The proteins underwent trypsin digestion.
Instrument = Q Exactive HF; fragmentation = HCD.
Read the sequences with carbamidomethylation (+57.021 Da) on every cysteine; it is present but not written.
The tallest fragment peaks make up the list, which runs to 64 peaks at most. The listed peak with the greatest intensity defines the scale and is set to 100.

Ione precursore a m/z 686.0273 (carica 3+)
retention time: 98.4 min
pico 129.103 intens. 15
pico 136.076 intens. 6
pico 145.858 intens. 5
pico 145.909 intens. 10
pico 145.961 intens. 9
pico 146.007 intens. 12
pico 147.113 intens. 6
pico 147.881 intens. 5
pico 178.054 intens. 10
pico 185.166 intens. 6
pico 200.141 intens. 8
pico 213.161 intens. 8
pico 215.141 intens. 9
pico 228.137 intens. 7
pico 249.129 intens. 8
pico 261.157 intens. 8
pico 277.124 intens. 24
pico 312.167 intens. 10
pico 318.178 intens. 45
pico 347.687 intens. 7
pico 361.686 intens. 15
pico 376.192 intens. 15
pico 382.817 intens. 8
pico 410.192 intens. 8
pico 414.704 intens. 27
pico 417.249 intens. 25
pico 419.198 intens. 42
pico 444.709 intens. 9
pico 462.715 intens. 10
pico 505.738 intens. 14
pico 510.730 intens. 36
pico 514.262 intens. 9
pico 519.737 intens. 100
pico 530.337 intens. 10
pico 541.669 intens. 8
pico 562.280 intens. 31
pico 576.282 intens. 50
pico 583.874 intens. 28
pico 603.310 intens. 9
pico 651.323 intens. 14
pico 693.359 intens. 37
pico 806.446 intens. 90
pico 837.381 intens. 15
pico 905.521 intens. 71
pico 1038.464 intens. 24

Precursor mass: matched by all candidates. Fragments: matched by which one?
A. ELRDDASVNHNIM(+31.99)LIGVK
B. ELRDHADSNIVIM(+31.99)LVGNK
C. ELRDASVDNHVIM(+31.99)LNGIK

B fits best. b and y ions matched to peaks: 2 for A, 17 for B and 2 for C.

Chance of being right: 0.90
Matched peaks: y1-H2O+ (129.10), y1+ (147.11), internal-IV-CO (185.17), internal-NI-CO (200.14), internal-IV (213.16), a2+ (215.14), internal-NI (228.14), internal-IM(+31.99)-CO (249.13), y2+ (261.16), internal-IM(+31.99) (277.12), y3+ (318.18), b6++ (361.69), internal-VIM(+31.99) (376.19), b7-H2O++ (410.19), y4+ (417.25), b7++ (419.20), b8++ (462.72), b9-H2O++ (510.73), b4+ (514.26), b9++ (519.74), y5+ (530.34), b10++ (576.28), b5+ (651.32), y6+ (693.36), y7+ (806.45), b7+ (837.38), y8+ (905.52), b9+ (1038.46)